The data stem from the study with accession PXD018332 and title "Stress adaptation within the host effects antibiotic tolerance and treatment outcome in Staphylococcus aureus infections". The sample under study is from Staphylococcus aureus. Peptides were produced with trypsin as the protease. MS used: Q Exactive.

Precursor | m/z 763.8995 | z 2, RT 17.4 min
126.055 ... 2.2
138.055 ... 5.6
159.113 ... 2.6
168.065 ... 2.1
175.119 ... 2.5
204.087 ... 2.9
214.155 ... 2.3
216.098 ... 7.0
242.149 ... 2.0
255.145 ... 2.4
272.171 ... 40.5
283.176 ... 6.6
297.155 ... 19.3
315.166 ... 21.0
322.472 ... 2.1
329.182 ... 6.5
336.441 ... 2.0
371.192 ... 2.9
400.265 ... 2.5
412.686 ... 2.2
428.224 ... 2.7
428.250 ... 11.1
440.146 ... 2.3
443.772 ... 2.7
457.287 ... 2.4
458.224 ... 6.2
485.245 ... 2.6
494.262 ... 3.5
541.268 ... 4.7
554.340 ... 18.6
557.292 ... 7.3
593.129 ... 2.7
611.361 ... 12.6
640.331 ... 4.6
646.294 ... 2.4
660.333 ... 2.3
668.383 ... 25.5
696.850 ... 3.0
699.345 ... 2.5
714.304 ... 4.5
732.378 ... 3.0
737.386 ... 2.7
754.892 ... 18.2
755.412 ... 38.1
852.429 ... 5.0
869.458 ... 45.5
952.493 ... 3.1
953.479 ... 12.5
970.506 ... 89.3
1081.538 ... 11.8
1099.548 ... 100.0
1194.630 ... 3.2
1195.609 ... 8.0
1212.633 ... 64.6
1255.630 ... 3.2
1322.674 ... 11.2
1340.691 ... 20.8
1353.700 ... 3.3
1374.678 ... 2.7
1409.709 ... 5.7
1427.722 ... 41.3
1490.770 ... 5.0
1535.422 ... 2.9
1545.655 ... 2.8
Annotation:
- 1099.548: y11
- 970.506: y10
- 1212.633: y12
- 869.458: y9
- 1427.722: y14
- 272.171: y2
- 755.412: y8
- 668.383: y7
- 315.166: b3
- 1340.691: y13
- 297.155: b3-H2O
- 554.340: y5
- 754.892: p-H2O^2
- 611.361: y6
- 953.479: y10-NH3
- 1081.538: y11-H2O
- 1322.674: y13-H2O
- 428.250: b4
- 1195.609: y12-NH3
- 557.292: b5
- 216.098: internal SQ
- 283.176: internal PGK
- 329.182: internal SQL
- 458.224: internal SQLE
- 1409.709: y14-H2O
- 852.429: y9-NH3
- 541.268: y11-H2O^2
- 640.331: b6-H2O
- 1194.630: y12-H2O
- 1255.630: b13
- 952.493: y10-H2O
- 371.192: internal QLE
- 159.113: a2
- 175.119: y1
- 400.265: y3
- 255.145: y2-NH3
- 457.287: y4
- 214.155: internal QL-CO
- 242.149: internal QL
Putative peptide: VSQLETNSGGPGKPR
Confidence: 99%
Molecular formula: C63H107N21O23; Monoisotopic mass: 1525.7849 Da; Matched intensity: 90%; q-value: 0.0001; Precursor neutral mass: 1525.784 Da